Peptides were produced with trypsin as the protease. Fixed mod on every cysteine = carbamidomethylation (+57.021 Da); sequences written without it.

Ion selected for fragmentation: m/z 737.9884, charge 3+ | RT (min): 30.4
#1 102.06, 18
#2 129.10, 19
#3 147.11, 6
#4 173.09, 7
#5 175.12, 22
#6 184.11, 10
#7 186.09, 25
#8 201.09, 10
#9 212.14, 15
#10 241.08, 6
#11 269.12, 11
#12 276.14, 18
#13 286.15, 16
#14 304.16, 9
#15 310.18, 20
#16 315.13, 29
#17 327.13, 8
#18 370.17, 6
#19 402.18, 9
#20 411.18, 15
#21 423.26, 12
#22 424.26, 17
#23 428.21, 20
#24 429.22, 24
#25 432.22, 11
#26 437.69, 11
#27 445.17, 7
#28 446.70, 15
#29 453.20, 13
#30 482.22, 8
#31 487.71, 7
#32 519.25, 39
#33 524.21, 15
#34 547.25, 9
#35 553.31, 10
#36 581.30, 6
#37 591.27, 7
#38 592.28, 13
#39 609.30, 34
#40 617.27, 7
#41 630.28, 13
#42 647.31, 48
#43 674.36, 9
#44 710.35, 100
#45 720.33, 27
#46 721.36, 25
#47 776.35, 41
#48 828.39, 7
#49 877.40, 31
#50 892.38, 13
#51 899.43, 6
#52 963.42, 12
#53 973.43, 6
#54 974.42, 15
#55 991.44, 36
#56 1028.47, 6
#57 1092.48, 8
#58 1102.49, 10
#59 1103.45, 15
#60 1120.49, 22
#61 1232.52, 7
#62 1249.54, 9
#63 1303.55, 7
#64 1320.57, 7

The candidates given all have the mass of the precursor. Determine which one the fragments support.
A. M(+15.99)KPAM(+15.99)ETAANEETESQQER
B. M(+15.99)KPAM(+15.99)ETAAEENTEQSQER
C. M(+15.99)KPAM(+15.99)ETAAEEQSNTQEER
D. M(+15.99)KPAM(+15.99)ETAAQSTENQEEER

Candidate B. Matched b and y fragment ions: 15 for A, 19 for B, 15 for C and 11 for D.

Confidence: very strong
Peak identities: immonium E (102.06), internal-TA (173.09), y1 (175.12), internal-AE (201.09), b2-CH4SO (212.14), b2 (276.14), y2-H2O (286.15), y2 (304.16), b7-H2O^2 (402.18), b7^2 (411.18), y3 (432.22), b8-H2O^2 (437.69), internal-PAM(+15.99)E (445.17), b8^2 (446.70), b9^2 (482.22), y8-NH3^2 (487.71), y4 (519.25), b5 (591.27), y5-NH3 (630.28), y5 (647.31), y6 (776.35), b8-CH4SO (828.39), y7 (877.40), b8 (892.38), b9-CH4SO (899.43), b9 (963.42), y8-H2O (973.43), y8-NH3 (974.42), y8 (991.44), b10-CH4SO (1028.47), b10 (1092.48), y9-H2O (1102.49), y9-NH3 (1103.45), y9 (1120.49), y10 (1249.54), y11-NH3 (1303.55), y11 (1320.57)